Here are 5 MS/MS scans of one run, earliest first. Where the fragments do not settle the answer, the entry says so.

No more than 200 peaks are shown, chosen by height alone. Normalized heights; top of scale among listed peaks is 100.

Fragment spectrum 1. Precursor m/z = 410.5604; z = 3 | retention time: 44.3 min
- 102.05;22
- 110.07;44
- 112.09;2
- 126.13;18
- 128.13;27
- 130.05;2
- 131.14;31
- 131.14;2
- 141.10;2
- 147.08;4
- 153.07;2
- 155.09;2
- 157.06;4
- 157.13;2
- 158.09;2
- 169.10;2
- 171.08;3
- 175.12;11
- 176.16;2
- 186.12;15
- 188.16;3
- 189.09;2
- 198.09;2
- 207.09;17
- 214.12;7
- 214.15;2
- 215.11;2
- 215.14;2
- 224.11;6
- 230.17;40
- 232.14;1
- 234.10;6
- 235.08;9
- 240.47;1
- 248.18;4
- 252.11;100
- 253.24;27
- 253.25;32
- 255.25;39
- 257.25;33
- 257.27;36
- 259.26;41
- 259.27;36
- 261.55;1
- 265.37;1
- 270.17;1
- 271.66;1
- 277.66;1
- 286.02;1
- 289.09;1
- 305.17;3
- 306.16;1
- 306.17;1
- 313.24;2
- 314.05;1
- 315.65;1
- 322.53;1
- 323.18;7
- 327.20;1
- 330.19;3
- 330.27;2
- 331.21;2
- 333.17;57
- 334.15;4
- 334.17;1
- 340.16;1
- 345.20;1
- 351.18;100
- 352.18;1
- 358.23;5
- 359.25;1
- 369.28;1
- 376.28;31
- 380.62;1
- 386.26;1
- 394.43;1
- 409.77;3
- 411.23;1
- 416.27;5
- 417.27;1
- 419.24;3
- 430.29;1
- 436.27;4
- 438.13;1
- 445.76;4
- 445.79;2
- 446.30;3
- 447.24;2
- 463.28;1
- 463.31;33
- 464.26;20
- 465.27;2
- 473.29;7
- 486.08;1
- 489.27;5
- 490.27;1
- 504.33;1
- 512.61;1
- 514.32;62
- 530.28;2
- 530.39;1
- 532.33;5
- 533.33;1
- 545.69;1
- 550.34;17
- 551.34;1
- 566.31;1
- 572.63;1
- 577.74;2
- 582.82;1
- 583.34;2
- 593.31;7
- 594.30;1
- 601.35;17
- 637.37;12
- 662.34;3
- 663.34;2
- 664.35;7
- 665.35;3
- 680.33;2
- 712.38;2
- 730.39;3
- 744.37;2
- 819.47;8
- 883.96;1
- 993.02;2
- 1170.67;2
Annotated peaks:
- 376.28: y1
- 463.31: y2
- 550.34: y3
- 637.37: y4
- 252.11: b2
- 351.18: b3
- 464.26: b4
- 593.31: b5
- 680.33: b6
- 359.25: y1-NH3
- 532.33: y3-H2O
- 234.10: b2-H2O
- 235.08: b2-NH3
- 333.17: b3-H2O
- 334.15: b3-NH3
- 447.24: b4-NH3
- 224.11: a2
- 323.18: a3
- 436.27: a4
- 186.12: internal-NV-CO
- 214.12: internal-NV
- 327.20: internal-NVL
- 102.05: imm(E)
- 110.07: imm(H)
- 230.17: intact tag
- 126.13: tag reporter
- 128.13: tag reporter
- 131.14: tag reporter
- 131.14: tag reporter
- 334.17: b3-H2O isotope
- 352.18: b3 isotope
- 465.27: b4 isotope
- 533.33: y3-H2O isotope
- 551.34: y3 isotope
- 594.30: b5 isotope
Proposed sequence: HNVLESSSK[TMT6plex]
Certainty: confident, 99%
Formula: C49[13C]4H89N14[15N]O18 | Measured neutral mass: 1228.659 Da

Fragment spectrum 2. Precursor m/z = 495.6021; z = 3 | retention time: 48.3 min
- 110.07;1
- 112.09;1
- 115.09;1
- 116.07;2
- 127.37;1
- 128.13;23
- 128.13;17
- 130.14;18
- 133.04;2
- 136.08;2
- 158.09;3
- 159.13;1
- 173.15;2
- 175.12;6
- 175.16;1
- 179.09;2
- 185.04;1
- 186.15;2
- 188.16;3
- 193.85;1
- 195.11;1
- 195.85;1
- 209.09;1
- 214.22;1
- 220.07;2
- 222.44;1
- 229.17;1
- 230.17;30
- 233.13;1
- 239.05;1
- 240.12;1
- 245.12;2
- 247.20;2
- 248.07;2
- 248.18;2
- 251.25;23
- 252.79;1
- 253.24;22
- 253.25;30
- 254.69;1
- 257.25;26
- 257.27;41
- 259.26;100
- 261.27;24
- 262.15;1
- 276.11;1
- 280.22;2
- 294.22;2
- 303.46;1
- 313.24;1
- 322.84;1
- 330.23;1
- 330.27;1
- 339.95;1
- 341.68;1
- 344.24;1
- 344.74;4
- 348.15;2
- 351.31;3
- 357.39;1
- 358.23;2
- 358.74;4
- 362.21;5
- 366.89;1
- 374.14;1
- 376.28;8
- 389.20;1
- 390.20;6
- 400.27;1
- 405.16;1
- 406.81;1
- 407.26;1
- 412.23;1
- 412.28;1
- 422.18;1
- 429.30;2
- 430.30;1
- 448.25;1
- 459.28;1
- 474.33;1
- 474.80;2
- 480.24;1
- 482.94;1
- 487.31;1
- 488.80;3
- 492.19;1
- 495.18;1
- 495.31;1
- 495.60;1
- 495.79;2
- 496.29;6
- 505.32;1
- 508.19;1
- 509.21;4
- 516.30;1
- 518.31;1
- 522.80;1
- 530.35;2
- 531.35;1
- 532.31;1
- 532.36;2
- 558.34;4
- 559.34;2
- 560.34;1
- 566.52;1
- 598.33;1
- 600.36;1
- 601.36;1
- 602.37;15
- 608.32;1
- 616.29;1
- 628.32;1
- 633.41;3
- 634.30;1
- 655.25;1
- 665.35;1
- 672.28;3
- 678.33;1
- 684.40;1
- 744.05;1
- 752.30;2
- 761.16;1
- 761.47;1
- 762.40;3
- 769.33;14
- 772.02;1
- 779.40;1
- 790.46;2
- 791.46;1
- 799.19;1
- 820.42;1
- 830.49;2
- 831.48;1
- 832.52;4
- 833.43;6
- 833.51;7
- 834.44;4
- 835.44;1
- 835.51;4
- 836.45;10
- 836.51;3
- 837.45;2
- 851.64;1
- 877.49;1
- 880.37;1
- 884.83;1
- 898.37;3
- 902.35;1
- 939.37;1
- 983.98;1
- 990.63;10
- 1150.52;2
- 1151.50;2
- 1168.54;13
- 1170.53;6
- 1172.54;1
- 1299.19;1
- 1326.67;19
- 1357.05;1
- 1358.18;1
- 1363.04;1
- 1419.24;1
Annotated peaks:
- 175.12: y1
- 262.15: y2
- 422.18: y3
- 509.21: y4
- 672.28: y5
- 769.33: y6
- 898.37: y7
- 294.22: b1(2+)
- 358.74: b2(2+)
- 407.26: b3(2+)
- 488.80: b4(2+)
- 532.31: b5(2+)
- 158.09: y1-NH3
- 245.12: y2-NH3
- 405.16: y3-NH3
- 492.19: y4-NH3
- 655.25: y5-NH3
- 752.30: y6-NH3
- 880.37: y7-H2O
- 495.60: precursor(3+)
- 112.09: imm(R-NH3)
- 133.04: imm(C(cam))
- 136.08: imm(Y)
- 230.17: intact tag
- 128.13: tag reporter
- 128.13: tag reporter
- 130.14: tag reporter
Proposed sequence: [TMT6plex]-K[TMT6plex]EPYSC[Carbamidomethyl]SR
Certainty: fairly confident, 90%
Formula: C58[13C]8H107N15[15N]2O19S | Measured neutral mass: 1483.784 Da

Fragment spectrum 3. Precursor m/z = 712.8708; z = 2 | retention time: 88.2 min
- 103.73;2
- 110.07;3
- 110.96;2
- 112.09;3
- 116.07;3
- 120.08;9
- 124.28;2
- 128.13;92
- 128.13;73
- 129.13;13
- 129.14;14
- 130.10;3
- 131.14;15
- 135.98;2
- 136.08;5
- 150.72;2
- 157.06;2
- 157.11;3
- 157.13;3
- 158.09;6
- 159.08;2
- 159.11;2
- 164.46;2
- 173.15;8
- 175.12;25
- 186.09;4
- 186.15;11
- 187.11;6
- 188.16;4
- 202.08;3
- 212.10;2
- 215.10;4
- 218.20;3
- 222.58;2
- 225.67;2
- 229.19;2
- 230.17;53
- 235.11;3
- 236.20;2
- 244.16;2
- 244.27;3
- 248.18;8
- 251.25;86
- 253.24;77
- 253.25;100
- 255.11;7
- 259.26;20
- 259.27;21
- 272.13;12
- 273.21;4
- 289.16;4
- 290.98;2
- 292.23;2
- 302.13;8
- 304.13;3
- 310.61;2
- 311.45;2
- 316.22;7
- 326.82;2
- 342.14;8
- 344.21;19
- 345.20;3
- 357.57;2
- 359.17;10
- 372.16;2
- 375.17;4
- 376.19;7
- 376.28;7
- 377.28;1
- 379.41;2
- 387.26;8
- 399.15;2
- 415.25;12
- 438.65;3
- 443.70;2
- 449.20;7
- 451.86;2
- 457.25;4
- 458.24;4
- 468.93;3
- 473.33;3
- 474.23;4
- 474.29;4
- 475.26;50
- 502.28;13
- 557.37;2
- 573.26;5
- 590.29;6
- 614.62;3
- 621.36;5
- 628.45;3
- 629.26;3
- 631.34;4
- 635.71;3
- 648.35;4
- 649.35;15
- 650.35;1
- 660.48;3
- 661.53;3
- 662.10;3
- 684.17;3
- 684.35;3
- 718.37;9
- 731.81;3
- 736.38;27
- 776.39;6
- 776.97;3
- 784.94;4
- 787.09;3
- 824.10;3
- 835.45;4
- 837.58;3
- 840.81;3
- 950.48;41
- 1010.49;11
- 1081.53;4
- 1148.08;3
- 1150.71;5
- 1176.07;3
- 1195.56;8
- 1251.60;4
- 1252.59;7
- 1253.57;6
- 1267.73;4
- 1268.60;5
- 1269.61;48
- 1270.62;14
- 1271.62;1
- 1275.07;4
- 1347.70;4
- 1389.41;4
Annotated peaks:
- 175.12: y1
- 289.16: y2
- 376.19: y3
- 475.26: y4
- 590.29: y5
- 776.39: y7
- 1010.49: y9
- 1081.53: y10
- 344.21: b1
- 415.25: b2
- 502.28: b3
- 649.35: b4
- 736.38: b5
- 835.45: b6
- 950.48: b7
- 157.11: y1-H2O
- 158.09: y1-NH3
- 272.13: y2-NH3
- 359.17: y3-NH3
- 457.25: y4-H2O
- 458.24: y4-NH3
- 573.26: y5-NH3
- 631.34: b4-H2O
- 718.37: b5-H2O
- 316.22: a1
- 387.26: a2
- 474.29: a3
- 621.36: a4
- 302.13: internal-SVD
- 449.20: internal-FSVD
- 112.09: imm(R-NH3)
- 120.08: imm(F)
- 230.17: intact tag
- 128.13: tag reporter
- 128.13: tag reporter
- 129.13: tag reporter
- 129.14: tag reporter
- 131.14: tag reporter
- 650.35: b4 isotope
Proposed sequence: [TMT6plex]-NASFSVDVSNR
Certainty: leaning, 75%
Measured neutral mass: 1423.727 Da

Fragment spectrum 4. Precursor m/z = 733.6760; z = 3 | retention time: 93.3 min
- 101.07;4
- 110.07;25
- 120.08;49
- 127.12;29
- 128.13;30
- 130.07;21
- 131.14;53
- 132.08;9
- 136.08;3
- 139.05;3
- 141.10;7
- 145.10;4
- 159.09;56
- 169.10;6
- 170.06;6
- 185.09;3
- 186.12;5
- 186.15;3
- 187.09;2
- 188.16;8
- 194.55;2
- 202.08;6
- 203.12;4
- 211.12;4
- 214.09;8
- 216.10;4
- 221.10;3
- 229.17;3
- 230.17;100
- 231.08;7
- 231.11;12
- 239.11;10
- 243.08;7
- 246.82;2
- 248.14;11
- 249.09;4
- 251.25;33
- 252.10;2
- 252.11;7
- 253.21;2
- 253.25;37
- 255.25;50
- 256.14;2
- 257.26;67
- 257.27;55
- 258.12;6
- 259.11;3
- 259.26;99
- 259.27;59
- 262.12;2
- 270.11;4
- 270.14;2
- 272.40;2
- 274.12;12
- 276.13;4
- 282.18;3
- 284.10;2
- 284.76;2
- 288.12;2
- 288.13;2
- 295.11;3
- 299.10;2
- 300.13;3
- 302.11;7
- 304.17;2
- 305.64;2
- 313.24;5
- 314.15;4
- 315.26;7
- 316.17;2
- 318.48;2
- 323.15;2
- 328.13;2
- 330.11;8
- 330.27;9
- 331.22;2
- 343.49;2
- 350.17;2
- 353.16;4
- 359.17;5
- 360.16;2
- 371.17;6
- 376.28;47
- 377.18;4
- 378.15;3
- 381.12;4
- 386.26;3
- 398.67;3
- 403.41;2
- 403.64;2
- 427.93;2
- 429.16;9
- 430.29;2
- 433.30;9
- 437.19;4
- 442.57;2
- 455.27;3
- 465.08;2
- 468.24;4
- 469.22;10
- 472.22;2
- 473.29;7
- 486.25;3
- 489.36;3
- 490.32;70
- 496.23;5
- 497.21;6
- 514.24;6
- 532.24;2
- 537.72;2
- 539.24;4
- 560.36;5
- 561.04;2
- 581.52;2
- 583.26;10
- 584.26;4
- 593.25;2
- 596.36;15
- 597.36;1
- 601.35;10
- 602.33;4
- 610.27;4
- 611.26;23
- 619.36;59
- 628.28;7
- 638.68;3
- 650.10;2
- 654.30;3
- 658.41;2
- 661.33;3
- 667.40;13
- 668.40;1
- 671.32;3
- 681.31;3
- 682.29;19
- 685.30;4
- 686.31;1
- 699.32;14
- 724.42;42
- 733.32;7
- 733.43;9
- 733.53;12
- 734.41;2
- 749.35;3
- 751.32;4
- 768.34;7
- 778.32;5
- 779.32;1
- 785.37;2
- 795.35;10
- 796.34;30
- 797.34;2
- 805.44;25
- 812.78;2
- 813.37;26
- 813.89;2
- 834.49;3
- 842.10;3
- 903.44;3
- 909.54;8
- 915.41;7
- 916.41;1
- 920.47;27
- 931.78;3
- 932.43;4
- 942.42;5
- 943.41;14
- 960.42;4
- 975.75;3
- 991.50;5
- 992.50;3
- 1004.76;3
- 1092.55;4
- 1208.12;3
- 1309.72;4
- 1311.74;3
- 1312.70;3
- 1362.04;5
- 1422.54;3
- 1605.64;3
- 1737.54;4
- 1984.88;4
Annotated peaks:
- 376.28: y1
- 490.32: y2
- 619.36: y3
- 805.44: y4
- 920.47: y5
- 991.50: y6
- 1092.55: y7
- 276.13: b2
- 377.18: b3
- 514.24: b4
- 628.28: b5
- 699.32: b6
- 350.17: b6(2+)
- 813.37: b7
- 960.42: b8
- 473.29: y2-NH3
- 601.35: y3-H2O
- 602.33: y3-NH3
- 903.44: y5-NH3
- 258.12: b2-H2O
- 259.11: b2-NH3
- 359.17: b3-H2O
- 360.16: b3-NH3
- 496.23: b4-H2O
- 497.21: b4-NH3
- 610.27: b5-H2O
- 611.26: b5-NH3
- 305.64: b5-H2O(2+)
- 681.31: b6-H2O
- 682.29: b6-NH3
- 795.35: b7-H2O
- 796.34: b7-NH3
- 398.67: b7-NH3(2+)
- 942.42: b8-H2O
- 943.41: b8-NH3
- 101.07: a1
- 248.14: a2
- 486.25: a4
- 671.32: a6
- 785.37: a7
- 211.12: internal-TH-CO
- 221.10: internal-TH-H2O
- 231.08: internal-M[Oxidation]T-H2O
- 239.11: internal-TH
- 249.09: internal-M[Oxidation]T
- 252.11: internal-HN
- 262.12: internal-NF
- 270.11: internal-TAD-H2O
- 274.12: internal-DW-CO
- 288.12: internal-TAD
- 295.11: internal-FM[Oxidation]
- 300.13: internal-NAN
- 302.11: internal-DW
- 323.15: internal-HNA
- 353.16: internal-THN
- 437.19: internal-HNAN
- 110.07: imm(H)
- 120.08: imm(F)
- 159.09: imm(W)
- 230.17: intact tag
- 127.12: tag reporter
- 128.13: tag reporter
- 131.14: tag reporter
- 797.34: b7-NH3 isotope
- 992.50: y6 isotope
Proposed sequence: QFTHNANFM[Oxidation]TADWENK[TMT6plex]
Certainty: confident, 99%
Formula: C94[13C]4H140N25[15N]O30S | Measured neutral mass: 2198.006 Da

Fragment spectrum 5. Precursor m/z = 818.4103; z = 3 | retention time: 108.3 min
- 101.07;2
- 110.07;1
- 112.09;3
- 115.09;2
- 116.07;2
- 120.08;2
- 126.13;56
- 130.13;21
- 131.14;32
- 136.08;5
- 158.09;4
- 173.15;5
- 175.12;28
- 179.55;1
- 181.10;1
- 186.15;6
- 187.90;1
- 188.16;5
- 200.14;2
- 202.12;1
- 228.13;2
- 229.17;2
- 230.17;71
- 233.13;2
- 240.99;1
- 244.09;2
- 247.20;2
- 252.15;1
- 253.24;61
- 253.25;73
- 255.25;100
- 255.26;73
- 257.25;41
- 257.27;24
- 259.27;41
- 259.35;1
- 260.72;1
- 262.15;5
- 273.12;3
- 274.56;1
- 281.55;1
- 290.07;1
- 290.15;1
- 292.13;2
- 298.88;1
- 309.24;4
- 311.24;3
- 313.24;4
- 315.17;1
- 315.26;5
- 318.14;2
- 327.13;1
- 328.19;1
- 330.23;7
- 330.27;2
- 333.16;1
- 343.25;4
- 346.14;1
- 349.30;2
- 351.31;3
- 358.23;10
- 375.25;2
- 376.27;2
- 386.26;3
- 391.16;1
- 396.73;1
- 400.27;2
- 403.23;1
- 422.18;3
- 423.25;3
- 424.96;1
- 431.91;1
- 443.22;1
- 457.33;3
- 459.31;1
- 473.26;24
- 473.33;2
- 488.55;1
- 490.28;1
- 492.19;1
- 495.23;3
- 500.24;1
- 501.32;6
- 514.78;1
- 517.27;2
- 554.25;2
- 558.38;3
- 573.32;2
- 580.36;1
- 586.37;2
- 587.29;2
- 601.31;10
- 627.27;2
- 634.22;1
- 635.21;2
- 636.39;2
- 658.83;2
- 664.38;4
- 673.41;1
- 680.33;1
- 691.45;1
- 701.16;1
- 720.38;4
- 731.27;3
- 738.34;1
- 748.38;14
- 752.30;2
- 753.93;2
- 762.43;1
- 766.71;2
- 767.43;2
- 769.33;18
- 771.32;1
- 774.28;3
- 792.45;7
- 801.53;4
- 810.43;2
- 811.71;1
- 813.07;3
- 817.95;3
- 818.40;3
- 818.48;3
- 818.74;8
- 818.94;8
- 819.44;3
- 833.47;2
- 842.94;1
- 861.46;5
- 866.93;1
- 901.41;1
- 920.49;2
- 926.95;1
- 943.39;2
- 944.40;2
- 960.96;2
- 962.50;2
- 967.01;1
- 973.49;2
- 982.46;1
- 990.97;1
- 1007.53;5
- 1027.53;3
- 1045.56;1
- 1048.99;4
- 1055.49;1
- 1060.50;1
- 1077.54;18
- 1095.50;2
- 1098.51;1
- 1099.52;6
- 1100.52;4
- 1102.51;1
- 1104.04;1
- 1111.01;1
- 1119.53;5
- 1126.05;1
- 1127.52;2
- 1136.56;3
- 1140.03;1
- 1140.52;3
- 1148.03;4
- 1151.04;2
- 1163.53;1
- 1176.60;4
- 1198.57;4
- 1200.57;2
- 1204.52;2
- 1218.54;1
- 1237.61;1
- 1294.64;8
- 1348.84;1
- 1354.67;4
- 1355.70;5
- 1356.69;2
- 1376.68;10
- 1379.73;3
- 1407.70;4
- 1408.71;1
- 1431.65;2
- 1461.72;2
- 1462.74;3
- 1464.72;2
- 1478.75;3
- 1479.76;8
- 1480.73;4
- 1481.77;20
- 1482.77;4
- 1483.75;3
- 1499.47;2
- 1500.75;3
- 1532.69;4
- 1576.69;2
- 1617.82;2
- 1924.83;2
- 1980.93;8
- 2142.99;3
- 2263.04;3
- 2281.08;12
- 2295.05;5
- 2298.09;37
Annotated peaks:
- 175.12: y1
- 262.15: y2
- 422.18: y3
- 769.33: y6
- 1376.68: y9
- 926.95: y13(2+)
- 358.23: b1
- 473.26: b2
- 601.31: b3
- 748.38: b4
- 861.46: b5
- 962.50: b6
- 1077.54: b7
- 1176.60: b8
- 767.43: b9(2+)
- 158.09: y1-NH3
- 492.19: y4-NH3
- 752.30: y6-NH3
- 680.33: y9-NH3(2+)
- 330.23: a1
- 573.32: a3
- 833.47: a5
- 101.07: imm(Q)
- 112.09: imm(R-NH3)
- 120.08: imm(F)
- 136.08: imm(Y)
- 230.17: intact tag
- 126.13: tag reporter
- 130.13: tag reporter
- 131.14: tag reporter
Proposed sequence: [TMT6plex]-QDQFITDVK[TMT6plex]EPYSC[Carbamidomethyl]SR + a sodium ion in place of a proton (+21.982 Da) (site open)
Certainty: fairly confident, 90%
Measured neutral mass: 2452.209 Da

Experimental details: Species sampled: Mytilus galloprovincialis. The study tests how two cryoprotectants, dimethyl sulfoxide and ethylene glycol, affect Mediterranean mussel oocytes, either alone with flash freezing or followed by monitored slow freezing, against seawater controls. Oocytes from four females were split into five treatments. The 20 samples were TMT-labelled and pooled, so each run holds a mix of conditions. Sample conditions: material: oocytes; multiplexed conditions: seawater control, DMSO 1.5 M, ethylene glycol 1.5 M, each cryoprotectant with flash freezing or monitored slow freezing; fraction: 4. Enzyme used for proteolysis: trypsin. Spectra from LTQ Orbitrap Elite.